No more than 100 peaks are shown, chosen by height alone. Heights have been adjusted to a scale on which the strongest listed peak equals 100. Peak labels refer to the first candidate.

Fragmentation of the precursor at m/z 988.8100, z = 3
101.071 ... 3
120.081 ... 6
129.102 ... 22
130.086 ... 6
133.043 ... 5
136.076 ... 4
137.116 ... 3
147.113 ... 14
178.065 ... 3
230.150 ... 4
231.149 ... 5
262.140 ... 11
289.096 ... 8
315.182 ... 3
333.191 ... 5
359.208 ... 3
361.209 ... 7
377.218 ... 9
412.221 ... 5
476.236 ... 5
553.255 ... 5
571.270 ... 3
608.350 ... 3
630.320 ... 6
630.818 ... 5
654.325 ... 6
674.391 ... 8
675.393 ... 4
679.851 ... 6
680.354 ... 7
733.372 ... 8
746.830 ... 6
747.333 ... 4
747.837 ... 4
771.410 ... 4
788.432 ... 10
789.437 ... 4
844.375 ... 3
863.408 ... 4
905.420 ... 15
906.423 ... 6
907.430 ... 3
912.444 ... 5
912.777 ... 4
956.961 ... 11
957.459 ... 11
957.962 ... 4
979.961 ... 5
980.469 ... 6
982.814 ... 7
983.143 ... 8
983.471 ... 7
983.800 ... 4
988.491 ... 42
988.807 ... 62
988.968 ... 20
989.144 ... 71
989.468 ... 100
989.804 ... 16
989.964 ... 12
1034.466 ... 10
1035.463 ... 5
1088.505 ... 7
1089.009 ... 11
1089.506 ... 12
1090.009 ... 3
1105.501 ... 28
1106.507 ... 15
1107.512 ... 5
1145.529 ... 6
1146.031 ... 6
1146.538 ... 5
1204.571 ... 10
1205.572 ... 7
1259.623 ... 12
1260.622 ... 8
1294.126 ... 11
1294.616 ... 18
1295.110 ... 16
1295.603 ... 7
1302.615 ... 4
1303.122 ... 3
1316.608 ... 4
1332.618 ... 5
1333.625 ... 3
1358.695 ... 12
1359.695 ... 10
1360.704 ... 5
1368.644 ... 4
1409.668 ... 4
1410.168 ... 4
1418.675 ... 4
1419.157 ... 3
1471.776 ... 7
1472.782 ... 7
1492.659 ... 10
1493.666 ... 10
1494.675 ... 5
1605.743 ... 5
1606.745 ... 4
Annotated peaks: 101.071: Q immonium, 120.081: F immonium, 129.102: y1-H2O, 130.086: y1-NH3, 133.043: C(cam) immonium, 147.113: y1, 230.150: b2, 262.140: y2, 289.096: internal C[+57.0215]Q, 359.208: b3-H2O, 361.209: y3, 377.218: b3, 412.221: internal PTVN, 476.236: y4, 553.255: y10²⁺, 571.270: internal PSTGEV, 630.320: b12²⁺, 630.818: b12²⁺+i, 674.391: b6, 675.393: b6+i, 679.851: b13²⁺, 680.354: b13²⁺+i, 733.372: y6, 746.830: y13²⁺, 747.333: y13²⁺+i, 747.837: y13²⁺+2i, 771.410: b7-NH3, 788.432: b7, 789.437: b7+i, 905.420: y8, 906.423: y8+i, 907.430: y8+2i, 982.814: prec-NH3³⁺, 983.143: prec-NH3³⁺+i, 983.471: prec-NH3³⁺+2i, 983.800: prec-NH3³⁺+3i, 1034.466: y9, 1035.463: y9+i, 1088.505: y20²⁺, 1089.009: y20²⁺+i, 1089.506: y20²⁺+2i, 1090.009: y20²⁺+3i, 1105.501: y10, 1106.507: y10+i, 1107.512: y10+2i, 1145.529: y21²⁺, 1146.031: y21²⁺+i, 1146.538: y21²⁺+2i, 1204.571: y11, 1205.572: y11+i, 1259.623: b12, 1260.622: b12+i, 1332.618: y12, 1333.625: y12+i, 1358.695: b13, 1359.695: b13+i, 1360.704: b13+2i, 1409.668: y26-NH3²⁺, 1410.168: y26-NH3²⁺+i, 1471.776: b14, 1472.782: b14+i, 1492.659: y13, 1493.666: y13+i, 1494.675: y13+2i, 1605.743: y14, 1606.745: y14+i
Candidate peptides:
1. KTFPTVNPSTGEVIC[+57.0215]QVAEGDKEDVDK selected as M+1 | very likely, 90%
Mods: carbamidomethylation on C15; Chemical formula: C126H203N33O47S; Intensity explained: 50%; From protein: Aldehyde dehydrogenase, mitochondrial (ALDH2, P05091); Position in protein: 52-78; Residues whose order the peaks leave open: K1-T2, P4-V6, P8-E12, G20-D21, K22-E23

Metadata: Species of origin: Homo sapiens. Sample conditions: material: formalin-fixed paraffin-embedded tumor tissue; clinical group: diffuse large B-cell lymphoma; mixed: patient tumor and super-SILAC cell line standard; extract: tryptic peptides, strong anion exchange fractionation. The protein sample was treated with trypsin for digestion. Method used for fragmentation: HCD.